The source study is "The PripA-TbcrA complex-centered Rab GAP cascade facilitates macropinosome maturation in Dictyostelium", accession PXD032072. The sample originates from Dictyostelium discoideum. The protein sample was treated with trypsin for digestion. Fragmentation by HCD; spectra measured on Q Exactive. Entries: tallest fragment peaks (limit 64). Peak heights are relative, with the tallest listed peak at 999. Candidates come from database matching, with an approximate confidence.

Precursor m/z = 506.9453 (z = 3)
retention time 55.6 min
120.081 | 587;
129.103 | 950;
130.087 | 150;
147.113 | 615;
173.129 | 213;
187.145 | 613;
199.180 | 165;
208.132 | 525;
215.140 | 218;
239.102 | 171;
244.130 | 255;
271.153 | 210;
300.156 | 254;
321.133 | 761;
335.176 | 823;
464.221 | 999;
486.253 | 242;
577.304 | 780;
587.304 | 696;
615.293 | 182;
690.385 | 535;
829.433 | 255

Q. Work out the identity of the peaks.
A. y1 = 147.113, y3 = 335.176, y4 = 464.221, y5 = 577.304, y6 = 690.385, b2 = 215.140, b5 = 587.304, b7 = 829.433, y1-H2O = 129.103, y1-NH3 = 130.087, a2 = 187.145, int KD = 244.130, int IEG = 300.156

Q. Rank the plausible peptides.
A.
1) TLKDELEIIEGMK, probability 99%

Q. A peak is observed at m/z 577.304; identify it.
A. m/z 577.304 is y5: the last 5 residues (IEGMK), charge 1+.

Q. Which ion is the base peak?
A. The ion y4 accounts for m/z 464.221: the last 4 residues (EGMK), charge 1+.

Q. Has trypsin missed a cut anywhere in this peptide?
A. The missed-cleavage count is 1, with no cut after K3.